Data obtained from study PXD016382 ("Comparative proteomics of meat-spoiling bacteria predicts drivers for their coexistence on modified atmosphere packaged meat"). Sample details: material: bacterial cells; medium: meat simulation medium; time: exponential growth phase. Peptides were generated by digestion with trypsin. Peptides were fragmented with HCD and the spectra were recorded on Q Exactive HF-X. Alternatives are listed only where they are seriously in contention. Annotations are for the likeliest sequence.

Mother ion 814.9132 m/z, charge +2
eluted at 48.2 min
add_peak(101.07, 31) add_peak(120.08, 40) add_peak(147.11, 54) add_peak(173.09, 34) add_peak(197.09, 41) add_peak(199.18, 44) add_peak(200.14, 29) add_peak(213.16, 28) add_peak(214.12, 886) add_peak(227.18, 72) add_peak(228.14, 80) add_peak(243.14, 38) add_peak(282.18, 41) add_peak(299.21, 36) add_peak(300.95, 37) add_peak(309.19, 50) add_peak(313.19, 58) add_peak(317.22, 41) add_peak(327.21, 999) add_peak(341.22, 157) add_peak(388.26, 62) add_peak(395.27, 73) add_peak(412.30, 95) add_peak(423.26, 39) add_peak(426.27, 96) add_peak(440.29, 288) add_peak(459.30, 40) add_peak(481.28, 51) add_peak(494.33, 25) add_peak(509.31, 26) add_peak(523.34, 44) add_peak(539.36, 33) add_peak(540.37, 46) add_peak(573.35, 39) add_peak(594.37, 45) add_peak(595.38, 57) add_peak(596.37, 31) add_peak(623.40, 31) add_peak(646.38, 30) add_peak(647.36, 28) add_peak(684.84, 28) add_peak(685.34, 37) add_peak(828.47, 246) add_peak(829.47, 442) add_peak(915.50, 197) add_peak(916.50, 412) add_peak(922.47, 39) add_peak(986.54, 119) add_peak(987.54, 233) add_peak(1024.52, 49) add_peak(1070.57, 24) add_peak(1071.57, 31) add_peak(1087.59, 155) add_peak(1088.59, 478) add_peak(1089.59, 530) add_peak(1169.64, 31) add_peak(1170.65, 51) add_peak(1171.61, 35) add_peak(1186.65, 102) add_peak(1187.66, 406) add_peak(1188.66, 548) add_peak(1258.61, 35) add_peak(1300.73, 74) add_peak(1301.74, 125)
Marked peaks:
ion	m/z
immonium Q	101.07
immonium F	120.08
y1	147.11
b2	243.14
y5	647.36
y11-H2O++	684.84
y11-NH3++	685.34
y8	1024.52
y9	1171.61
y10	1258.61
Putative peptide: IEQSFYDVYHSLK
Estimated probability: 90%
Chemical formula: C76H109N17O23 | Theoretical neutral mass: 1627.7882 Da | Error: +14.5 ppm | Share of listed intensity explained: 4% | Bonds covered: 6 of 12
Likely interfering peptide: VNLIVTASPSANAAGIK/2 at m/z 813.48, with b2 214.12, y3 317.22, b3 327.21, y4 388.26, b4 440.29, y5 459.30, b5 539.36, y6 573.35, y9 828.47, y10 915.50, y11 986.54, y12 1087.59, y13 1186.65